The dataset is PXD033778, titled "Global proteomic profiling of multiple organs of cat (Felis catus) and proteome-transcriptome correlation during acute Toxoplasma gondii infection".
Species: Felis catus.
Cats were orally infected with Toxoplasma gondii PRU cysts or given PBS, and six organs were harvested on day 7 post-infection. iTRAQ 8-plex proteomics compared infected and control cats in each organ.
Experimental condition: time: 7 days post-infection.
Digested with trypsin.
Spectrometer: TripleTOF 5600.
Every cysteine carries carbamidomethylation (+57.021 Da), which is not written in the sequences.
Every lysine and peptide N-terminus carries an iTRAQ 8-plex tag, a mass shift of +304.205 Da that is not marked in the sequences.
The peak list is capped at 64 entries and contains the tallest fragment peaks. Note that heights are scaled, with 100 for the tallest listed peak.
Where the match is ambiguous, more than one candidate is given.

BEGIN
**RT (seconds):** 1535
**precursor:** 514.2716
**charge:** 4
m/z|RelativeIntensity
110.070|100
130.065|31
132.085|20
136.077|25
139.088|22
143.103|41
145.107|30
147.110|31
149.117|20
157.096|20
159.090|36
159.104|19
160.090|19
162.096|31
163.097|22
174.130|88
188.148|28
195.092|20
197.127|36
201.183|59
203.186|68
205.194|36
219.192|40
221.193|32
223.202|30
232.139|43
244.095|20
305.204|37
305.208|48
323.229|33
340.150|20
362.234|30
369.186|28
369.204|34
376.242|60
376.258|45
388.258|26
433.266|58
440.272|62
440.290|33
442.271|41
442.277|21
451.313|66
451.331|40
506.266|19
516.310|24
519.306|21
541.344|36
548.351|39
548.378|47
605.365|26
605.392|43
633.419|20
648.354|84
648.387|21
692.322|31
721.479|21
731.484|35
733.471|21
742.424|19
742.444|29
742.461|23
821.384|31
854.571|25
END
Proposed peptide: AGTNMMM[Oxidation]VGVHGPK (35%); alternatively AGTNMM[Oxidation]MVGVHGPK (35%); alternatively AGTNM[Oxidation]MMVGVHGPK (20%)
Protein: Calponin-homology (CH) domain-containing protein (FLNC, A0ABI7X0H7)
Assignments, taking the likeliest candidate:
* 110.070 = immonium H
* 305.208 = intact tag
* 376.242 = b1
* 433.266 = b2
* 451.313 = y1
* 605.392 = y3
* 648.354 = b4
* 742.444 = y4